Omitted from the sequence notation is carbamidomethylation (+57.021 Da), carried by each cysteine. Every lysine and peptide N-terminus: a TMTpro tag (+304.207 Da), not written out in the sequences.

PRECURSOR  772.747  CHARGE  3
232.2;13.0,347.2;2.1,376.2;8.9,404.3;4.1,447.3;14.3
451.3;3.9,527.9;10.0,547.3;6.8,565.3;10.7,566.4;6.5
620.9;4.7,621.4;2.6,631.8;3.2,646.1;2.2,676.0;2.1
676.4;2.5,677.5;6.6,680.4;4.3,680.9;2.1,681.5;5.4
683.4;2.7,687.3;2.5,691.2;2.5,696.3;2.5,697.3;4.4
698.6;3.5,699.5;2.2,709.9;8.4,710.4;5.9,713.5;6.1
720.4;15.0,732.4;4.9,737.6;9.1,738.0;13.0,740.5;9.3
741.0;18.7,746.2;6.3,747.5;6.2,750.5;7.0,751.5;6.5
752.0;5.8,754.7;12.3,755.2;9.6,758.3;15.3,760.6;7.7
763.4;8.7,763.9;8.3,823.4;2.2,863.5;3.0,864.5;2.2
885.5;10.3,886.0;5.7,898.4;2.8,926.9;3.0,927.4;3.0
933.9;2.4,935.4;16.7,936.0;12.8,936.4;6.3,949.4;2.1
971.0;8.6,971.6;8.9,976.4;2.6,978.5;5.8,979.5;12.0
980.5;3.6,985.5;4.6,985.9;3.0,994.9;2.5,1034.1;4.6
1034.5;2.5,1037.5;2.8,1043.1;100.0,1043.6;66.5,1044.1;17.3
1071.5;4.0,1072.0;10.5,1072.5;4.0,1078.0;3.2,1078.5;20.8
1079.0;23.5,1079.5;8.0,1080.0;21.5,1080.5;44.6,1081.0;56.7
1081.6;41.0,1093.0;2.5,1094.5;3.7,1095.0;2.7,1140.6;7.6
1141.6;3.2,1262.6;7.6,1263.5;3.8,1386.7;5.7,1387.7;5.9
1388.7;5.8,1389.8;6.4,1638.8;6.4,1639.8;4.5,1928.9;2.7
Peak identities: {"y2 +GR": 232.2, "y3 +D": 347.2, "y5 +TV": 547.3, "y6 +E": 676.4, "y7 +F": 823.4, "y11": 1262.6, "y11(2+)": 631.8, "y12(2+) +R": 709.9, "y17(2+)": 935.4, "y18(2+) +A": 971.0, "b1 +A": 376.2, "b2 +A": 447.3, "b5 +PPG": 698.6, "b7 +AE": 898.4, "b8(2+) +R": 527.9, "b11(2+) +PTL": 683.4, "b12(2+) +Q": 747.5, "b14(2+) +FE": 885.5, "b16(2+) +TV": 985.5, "b17(2+) +D": 1043.1, "b18(2+) +G": 1072.0, "b5-H2O": 680.4, "b8-NH3": 1037.5, "y11+i": 1263.5}
Candidates:
- AAPPGAERPTLQFETVDGR, probability 99%
Intensity explained: 27%
Cleavages seen: 12 of 18
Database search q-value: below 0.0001
Source protein: DUF3592 domain-containing protein (KY5_1948c, A0A291Q630)
Location: 42-60
Precursor neutral mass: 2315.219 Da
Residues whose order the peaks leave open: P3-G5, A6-E7, P9-L11, T15-V16

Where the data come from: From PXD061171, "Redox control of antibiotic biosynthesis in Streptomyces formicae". Source species: Streptomyces formicae. Experimental condition: material: whole-cell biomass; medium: SFM agar; time: 5 days growth. Digestion protease: trypsin. Which instrument and fragmentation? Orbitrap Eclipse and CID. Expect fragment mass errors of up to 0.5 m/z.